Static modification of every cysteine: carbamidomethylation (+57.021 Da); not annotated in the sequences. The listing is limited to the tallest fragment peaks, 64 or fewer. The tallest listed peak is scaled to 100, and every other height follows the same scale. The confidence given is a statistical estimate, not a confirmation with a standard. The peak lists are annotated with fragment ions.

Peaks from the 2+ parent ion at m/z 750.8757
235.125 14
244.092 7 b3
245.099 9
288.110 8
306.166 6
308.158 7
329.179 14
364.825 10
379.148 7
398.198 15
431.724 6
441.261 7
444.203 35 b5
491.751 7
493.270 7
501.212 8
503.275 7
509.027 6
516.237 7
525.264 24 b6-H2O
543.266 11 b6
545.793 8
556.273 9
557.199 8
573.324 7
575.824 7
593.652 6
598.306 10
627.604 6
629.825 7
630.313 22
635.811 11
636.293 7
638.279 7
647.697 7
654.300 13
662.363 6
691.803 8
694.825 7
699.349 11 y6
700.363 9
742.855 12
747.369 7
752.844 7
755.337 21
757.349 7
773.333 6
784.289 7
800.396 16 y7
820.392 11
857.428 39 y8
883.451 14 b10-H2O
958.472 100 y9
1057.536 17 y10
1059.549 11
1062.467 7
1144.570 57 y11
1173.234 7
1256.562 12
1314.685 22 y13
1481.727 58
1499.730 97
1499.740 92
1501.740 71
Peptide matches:
1. GEGLSVTGTVCHVGK [near certain]
Backbone bonds with an ion: 8 of 14
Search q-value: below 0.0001
Protein match: Dehydrogenase/reductase SDR family member 4 (DHRS4, Q8SPU8)
Protein positions: 79-93
Taxon: Bos taurus

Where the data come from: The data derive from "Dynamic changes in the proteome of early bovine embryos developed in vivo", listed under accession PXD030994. The sample under study is from Bos taurus. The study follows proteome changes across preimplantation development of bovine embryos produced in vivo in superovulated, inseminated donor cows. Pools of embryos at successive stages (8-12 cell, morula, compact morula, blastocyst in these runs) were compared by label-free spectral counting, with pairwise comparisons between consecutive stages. Sample conditions: strain: Holstein (donor dams); material: pooled embryos; setting: developed in vivo; time: blastocyst. Proteins were subjected to digestion with trypsin. Note that the instrument was timsTOF Pro.